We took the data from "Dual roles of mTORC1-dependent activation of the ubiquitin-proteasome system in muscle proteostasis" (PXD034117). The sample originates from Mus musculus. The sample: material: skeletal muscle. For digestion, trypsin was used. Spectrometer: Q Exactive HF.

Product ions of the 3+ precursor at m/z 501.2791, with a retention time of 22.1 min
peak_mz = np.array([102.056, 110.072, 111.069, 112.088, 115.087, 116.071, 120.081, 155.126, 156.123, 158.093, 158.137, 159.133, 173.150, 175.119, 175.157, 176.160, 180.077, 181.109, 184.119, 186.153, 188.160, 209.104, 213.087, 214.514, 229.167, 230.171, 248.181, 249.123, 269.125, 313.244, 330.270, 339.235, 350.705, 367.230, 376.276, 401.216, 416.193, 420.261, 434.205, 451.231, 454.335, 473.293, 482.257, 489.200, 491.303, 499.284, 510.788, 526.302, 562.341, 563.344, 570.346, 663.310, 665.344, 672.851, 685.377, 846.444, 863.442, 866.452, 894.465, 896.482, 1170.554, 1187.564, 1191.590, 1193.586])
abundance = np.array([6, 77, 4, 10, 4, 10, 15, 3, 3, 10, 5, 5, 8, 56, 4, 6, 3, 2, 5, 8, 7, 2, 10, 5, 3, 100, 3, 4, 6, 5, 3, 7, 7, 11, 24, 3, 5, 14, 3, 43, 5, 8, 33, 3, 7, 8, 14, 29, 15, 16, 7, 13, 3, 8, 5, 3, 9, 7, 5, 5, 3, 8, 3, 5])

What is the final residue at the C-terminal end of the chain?
Arginine, R.

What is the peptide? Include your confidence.
(tmt)-HDK(tmt)PDFER
Probability: 99%
Competing matches: none

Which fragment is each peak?
175.119 y(1)
451.231 y(3)
663.310 y(5)
510.788 y(6) 2+
367.230 b(1)
184.119 b(1) 2+
482.257 b(2)
420.261 b(3) 2+
526.302 b(5) 2+
158.093 y(1)-NH3
434.205 y(3)-NH3
339.235 a(1)
213.087 internal PD
473.293 internal DK(tmt)
489.200 internal PDFE
570.346 internal DK(tmt)P
685.377 internal DK(tmt)PD
102.056 imm E
110.072 imm H
112.088 imm R-NH3
120.081 imm F
230.171 whole tag

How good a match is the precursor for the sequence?
Theoretical m/z = 501.2770, thus error = +4.3 ppm.

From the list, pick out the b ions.
b1, b2, b3 and b5.